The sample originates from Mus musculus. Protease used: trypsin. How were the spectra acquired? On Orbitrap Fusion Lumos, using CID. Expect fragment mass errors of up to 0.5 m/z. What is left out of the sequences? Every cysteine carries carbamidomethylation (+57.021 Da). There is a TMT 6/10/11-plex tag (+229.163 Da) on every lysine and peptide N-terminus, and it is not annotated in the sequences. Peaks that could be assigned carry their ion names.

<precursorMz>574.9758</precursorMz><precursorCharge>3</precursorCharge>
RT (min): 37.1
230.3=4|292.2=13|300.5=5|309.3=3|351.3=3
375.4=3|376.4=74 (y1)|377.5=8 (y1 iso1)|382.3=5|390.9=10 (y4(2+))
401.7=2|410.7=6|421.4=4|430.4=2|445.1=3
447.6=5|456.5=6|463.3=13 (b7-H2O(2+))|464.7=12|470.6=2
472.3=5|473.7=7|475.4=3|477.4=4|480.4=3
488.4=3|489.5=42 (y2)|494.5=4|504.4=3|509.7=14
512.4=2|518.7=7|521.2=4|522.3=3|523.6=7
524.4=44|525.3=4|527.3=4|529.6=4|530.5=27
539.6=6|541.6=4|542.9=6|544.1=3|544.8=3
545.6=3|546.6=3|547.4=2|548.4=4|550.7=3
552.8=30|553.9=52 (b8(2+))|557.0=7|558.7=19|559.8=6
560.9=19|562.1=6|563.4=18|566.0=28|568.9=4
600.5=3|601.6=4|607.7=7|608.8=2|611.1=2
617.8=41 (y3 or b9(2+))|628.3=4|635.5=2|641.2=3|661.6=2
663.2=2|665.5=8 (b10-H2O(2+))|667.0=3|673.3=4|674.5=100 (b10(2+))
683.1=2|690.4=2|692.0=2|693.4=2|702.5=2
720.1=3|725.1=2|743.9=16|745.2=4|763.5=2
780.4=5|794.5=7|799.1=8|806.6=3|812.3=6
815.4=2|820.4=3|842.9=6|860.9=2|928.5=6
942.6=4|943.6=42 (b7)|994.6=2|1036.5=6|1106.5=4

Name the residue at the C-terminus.
Lysine, K.

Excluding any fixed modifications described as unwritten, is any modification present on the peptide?
None.

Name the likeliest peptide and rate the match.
{"PADDPSMYQLK": "99%"}

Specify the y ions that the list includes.
y1, y2 and y4.